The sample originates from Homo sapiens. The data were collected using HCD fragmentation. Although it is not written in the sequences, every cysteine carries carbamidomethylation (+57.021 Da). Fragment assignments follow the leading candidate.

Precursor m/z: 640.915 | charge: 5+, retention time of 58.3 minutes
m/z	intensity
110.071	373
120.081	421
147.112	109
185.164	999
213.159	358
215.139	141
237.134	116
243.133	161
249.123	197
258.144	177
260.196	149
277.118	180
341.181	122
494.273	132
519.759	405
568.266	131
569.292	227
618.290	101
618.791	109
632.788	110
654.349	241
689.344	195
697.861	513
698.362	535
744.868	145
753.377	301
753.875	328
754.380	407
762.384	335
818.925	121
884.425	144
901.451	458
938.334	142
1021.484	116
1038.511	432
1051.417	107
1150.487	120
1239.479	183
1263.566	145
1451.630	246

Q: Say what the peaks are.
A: y1 +K at 147.11; y2 +I at 260.20; y6 at 754.38; y7 +F at 901.45; y8 +H at 1038.51; y8^2+ at 519.76; y9^2+ +V at 569.29; y11^2+ +GL at 654.35; y12^2+ +S at 697.86; y13^2+ +E at 762.38; y14^2+ +L at 818.93; b2 +LV at 213.16; b9 at 1150.49; b10 +L at 1263.57; b12 +MG at 1451.63; y4-NH3 at 494.27; y7-NH3 at 884.43; y8-NH3 at 1021.48; y12-NH3^2+ at 689.34; y13-H2O^2+ at 753.38; y13-NH3^2+ at 753.88; a2 at 185.16; int(LE-CO) at 215.14; int(VH) at 237.13; int(LE) at 243.13; int(FE-CO) at 249.12; int(SGL) at 258.14; int(FE) at 277.12; H immonium at 110.07; F immonium at 120.08; y12^2+ isotope at 698.36

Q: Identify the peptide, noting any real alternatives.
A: LVFEYMDHDLMGLLESGLVHFNENHIK
Reliability: 99%
Not ruled out: none found

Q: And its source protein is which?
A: Cyclin-dependent kinase 13 (CDK13, Q14004), residues 789 to 815.

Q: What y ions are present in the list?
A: y1, y2, y6, y7, y8, y9, y11, y12, y13 and y14.